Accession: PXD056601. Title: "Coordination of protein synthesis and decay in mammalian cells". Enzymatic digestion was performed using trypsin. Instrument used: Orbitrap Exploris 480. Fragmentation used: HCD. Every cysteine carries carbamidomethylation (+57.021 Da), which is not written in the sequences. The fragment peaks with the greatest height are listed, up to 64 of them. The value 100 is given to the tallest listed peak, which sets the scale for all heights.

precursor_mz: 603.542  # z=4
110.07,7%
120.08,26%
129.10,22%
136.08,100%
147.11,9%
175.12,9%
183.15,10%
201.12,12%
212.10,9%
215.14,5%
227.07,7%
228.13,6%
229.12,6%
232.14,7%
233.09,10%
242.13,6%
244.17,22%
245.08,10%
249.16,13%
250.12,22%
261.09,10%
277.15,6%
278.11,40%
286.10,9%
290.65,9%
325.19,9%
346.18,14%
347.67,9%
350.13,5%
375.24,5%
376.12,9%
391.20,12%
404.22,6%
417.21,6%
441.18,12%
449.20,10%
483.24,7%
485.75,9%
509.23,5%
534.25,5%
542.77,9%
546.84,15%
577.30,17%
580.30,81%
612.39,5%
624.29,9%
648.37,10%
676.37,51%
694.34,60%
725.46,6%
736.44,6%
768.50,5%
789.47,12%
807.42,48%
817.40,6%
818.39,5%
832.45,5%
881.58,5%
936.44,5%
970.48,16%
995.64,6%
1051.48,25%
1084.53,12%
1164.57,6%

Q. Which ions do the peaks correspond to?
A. {"110.07": "H immonium", "120.08": "F immonium", "136.08": "Y immonium", "175.12": "y1", "201.12": "int(DL-CO)", "212.10": "int(NP)", "227.07": "int(ED-H2O)", "228.13": "int(IN)", "229.12": "int(DL)", "232.14": "y2", "242.13": "y4 2+", "245.08": "int(ED)", "249.16": "int(LY-CO)", "250.12": "int(YN-CO)", "261.09": "int(ME)", "277.15": "int(LY)", "278.11": "int(YN)", "290.65": "y5 2+", "325.19": "int(INP)", "346.18": "y3", "347.67": "y6 2+", "350.13": "int(FSD)", "375.24": "b3", "376.12": "int(MED)", "391.20": "int(LYN)", "404.22": "y7 2+", "441.18": "int(YNY)", "449.20": "int(VFSD)", "483.24": "y4", "485.75": "y8 2+", "534.25": "y9-NH3 2+", "542.77": "y9 2+", "577.30": "b5", "580.30": "y5", "624.29": "y10 2+", "648.37": "a6", "676.37": "b6", "694.34": "y6", "936.44": "b8", "970.48": "y8", "1051.48": "b9", "1084.53": "y9", "1164.57": "b10"}

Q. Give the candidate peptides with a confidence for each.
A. KVFSDVMEDLYNYINPHNGR
Posterior probability: 0.99

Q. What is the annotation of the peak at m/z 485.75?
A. m/z 485.75, ion y8 2+, the last 8 residues (YINPHNGR), charge 2+.

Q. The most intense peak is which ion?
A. The m/z 136.08 peak is Y immonium, meaning the immonium ion of tyrosine.

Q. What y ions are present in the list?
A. y1, y2, y3, y4, y5, y6, y7, y8, y9 and y10.